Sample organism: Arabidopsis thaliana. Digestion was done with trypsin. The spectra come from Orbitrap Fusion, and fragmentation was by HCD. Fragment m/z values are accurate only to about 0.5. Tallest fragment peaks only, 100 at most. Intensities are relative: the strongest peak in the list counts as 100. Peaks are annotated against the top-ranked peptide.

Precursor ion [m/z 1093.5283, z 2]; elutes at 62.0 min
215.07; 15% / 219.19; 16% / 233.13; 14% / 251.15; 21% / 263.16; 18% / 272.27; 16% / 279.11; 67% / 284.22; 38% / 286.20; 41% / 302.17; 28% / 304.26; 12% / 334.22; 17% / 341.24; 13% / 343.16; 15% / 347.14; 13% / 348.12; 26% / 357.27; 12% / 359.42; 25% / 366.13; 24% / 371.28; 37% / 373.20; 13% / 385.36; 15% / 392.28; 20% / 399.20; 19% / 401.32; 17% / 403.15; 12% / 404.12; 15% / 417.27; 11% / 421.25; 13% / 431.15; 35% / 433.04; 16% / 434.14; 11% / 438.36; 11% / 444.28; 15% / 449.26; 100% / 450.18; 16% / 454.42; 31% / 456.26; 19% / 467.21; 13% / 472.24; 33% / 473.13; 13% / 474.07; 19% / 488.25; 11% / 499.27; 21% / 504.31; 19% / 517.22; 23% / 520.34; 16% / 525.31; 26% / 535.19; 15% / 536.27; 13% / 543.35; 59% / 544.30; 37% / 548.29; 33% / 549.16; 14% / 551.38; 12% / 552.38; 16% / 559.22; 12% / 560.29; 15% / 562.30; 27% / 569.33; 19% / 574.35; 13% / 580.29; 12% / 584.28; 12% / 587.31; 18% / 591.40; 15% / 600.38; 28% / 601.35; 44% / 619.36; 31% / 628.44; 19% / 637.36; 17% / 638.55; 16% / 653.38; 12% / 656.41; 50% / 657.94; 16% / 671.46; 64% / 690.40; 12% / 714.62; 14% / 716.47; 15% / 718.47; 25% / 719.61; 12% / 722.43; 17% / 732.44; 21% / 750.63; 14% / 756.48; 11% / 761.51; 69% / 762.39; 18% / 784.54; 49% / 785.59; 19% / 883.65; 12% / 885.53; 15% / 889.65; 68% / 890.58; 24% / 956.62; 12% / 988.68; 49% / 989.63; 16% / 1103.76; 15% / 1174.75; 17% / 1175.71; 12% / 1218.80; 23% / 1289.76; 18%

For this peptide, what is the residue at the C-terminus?
Serine, i.e. S.

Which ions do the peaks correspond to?
- 219.19: y2
- 251.15: a2
- 272.27: y3-H2O
- 279.11: b2
- 348.12: b3-H2O
- 366.13: b3
- 449.26: b4-H2O
- 450.18: b4-H2O M+1
- 467.21: b4
- 520.34: y5
- 552.38: a5 or y11++
- 562.30: b5-H2O
- 580.29: b5
- 619.36: b6-H2O
- 637.36: b6
- 722.43: a7
- 732.44: b7-H2O
- 750.63: b7
- 761.51: y8
- 762.39: y8 M+1
- 889.65: y9
- 890.58: y9 M+1
- 988.68: y10
- 989.63: y10 M+1
- 1103.76: y11
- 1174.75: y12
- 1175.71: y12 M+1
- 1289.76: y13

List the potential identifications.
YDSTLGIFDADVKPSGETAIS, probability 0.99

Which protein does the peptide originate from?
Glyceraldehyde-3-phosphate dehydrogenase GAPA1, chloroplastic (GAPA1, P25856), residues 108 to 128; it is shared, with other genes numbering 1.

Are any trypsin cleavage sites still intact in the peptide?
There are none.